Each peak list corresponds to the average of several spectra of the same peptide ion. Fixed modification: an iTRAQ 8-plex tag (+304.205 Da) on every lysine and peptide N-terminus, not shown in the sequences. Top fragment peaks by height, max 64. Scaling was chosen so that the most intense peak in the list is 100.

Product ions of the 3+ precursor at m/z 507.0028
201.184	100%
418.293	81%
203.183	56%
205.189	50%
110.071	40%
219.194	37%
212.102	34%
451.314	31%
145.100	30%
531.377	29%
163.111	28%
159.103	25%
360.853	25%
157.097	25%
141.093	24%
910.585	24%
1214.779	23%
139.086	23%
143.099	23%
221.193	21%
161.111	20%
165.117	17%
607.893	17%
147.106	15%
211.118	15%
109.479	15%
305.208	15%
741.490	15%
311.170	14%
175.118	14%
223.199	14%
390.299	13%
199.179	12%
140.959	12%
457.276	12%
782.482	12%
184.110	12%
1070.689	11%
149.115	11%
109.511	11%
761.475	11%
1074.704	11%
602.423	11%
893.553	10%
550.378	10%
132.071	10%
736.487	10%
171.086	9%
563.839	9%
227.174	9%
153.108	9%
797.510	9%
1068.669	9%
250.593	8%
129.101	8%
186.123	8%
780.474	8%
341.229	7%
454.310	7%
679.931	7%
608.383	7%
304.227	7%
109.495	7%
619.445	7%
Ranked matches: {"LLARPNVK": "very high"}
Modifications: only the fixed ones
Molecular formula: C55[13C]14H123N19[15N]2O16
Bonds covered: 5 of 7
Labelled peaks: 418.293 -> b(1), 451.314 -> y(1), 531.377 -> b(2), 305.208 -> intact tag, 741.490 -> b(4)-NH3, 390.299 -> a(1), 761.475 -> y(4), 550.378 -> y(2), 1068.669 -> b(7)

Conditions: The sample analysed here came from Arabidopsis thaliana. Fragmentation mode: HCD.